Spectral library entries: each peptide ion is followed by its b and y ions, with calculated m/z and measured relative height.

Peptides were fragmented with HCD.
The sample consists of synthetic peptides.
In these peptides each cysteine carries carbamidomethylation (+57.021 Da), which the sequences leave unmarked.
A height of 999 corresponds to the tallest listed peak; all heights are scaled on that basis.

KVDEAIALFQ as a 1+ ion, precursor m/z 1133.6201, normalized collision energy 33
(147.0764, 77) (y1)
(228.1707, 30) (b2)
(294.1448, 27) (y2)
(343.1976, 227) (b3)
(472.2402, 198) (b4)
(543.2773, 558) (b5)
(656.3614, 787) (b6)
(727.3985, 999) (b7)
(840.4825, 775) (b8)
(987.5510, 369) (b9)

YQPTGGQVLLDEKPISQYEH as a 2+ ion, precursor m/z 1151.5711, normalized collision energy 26
(156.0768, 79) (y1)
(285.1194, 34) (y2)
(292.1292, 86) (b2)
(448.1827, 25) (y3)
(663.2733, 39) (y5)
(732.3311, 25) (b7)
(831.3995, 38) (b8)
(873.4101, 123) (y7)
(906.9600, 34) (y16++)
(944.4836, 39) (b9)
(1001.5051, 46) (y8)
(1006.0102, 999) (y18++)
(1057.5676, 26) (b10)
(1074.0364, 17) (b19++)
(1130.5476, 89) (y9)
(1172.5946, 41) (b11)
(1245.5746, 66) (y10)
(1301.6372, 21) (b12)
(1358.6587, 58) (y11)
(1429.7322, 22) (b13)
(1471.7427, 51) (y12)
(1570.8112, 23) (y13)

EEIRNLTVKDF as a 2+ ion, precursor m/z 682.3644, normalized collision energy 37
(166.0863, 482) (y1)
(281.1132, 142) (y2)
(409.2082, 307) (y3)
(528.2776, 197) (b4)
(599.8250, 354) (b10++)
(642.3206, 299) (b5)
(755.4046, 248) (b6)
(856.4523, 999) (b7)
(955.5208, 592) (b8)
(1083.6157, 214) (b9)

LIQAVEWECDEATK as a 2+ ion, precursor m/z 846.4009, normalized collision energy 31
(147.1128, 306) (y1)
(227.1754, 815) (b2)
(248.1605, 190) (y2)
(319.1976, 198) (y3)
(355.2340, 840) (b3)
(426.2711, 541) (b4)
(448.2402, 249) (y4)
(525.3395, 134) (b5)
(563.2672, 187) (y5)
(723.2978, 448) (y6)
(852.3404, 494) (y7)
(1038.4197, 785) (y8)
(1167.4623, 999) (y9)
(1266.5306, 551) (y10)
(1337.5677, 757) (y11)
(1465.6263, 244) (y12)

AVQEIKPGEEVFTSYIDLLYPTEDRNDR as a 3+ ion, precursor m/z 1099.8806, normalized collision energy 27
(171.1128, 67) (b2)
(175.1190, 184) (y1)
(280.6486, 160) (y4++)
(299.1714, 195) (b3)
(338.1621, 60) (y5++)
(404.1888, 24) (y3)
(428.2140, 790) (b4)
(501.7336, 52) (y8++)
(541.2980, 424) (b5)
(560.2899, 52) (y4)
(583.2653, 24) (y9++)
(669.3930, 34) (b6)
(696.3493, 249) (y11++)
(1002.4599, 36) (y8)
(1059.5105, 26) (y17++)
(1165.5232, 55) (y9)
(1173.5660, 40) (y19++)
(1266.5980, 96) (y21++)
(1315.1245, 999) (y22++)
(1379.1720, 235) (y23++)
(1391.6914, 40) (y11)
(1435.7140, 71) (y24++)
(1500.2352, 30) (y25++)
(1562.2615, 31) (b27++)
(1564.2645, 21) (y26++)
(1906.9432, 42) (b17)

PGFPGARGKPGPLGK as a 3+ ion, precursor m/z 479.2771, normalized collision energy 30
(147.1128, 142) (y1)
(155.0815, 314) (b2)
(159.1128, 12) (y3++)
(204.1343, 74) (y2)
(302.1499, 113) (b3)
(317.2183, 21) (y3)
(414.2711, 22) (y4)
(519.3143, 56) (y11++)
(567.8408, 884) (y12++)
(568.3453, 612) (y6)
(616.8486, 26) (b13++)
(641.3749, 286) (y13++)
(645.3593, 26) (b14++)
(669.8857, 999) (y14++)

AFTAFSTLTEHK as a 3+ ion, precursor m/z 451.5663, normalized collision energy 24
(147.1128, 45) (y1)
(207.1108, 18) (y3++)
(219.1128, 368) (b2)
(257.6346, 39) (y4++)
(284.1717, 125) (y2)
(314.1767, 45) (y5++)
(320.1605, 139) (b3)
(364.7005, 34) (y6++)
(391.1976, 8) (b4)
(408.2165, 65) (y7++)
(413.2143, 55) (y3)
(481.7507, 480) (y8++)
(514.2620, 384) (y4)
(517.2693, 266) (y9++)
(538.2660, 8) (b5)
(567.7931, 999) (y10++)
(603.7931, 8) (b11++)
(627.3461, 180) (y5)
(641.3273, 109) (y11++)
(728.3937, 168) (y6)
(815.4258, 366) (y7)
(962.4942, 305) (y8)
(1033.5312, 47) (y9)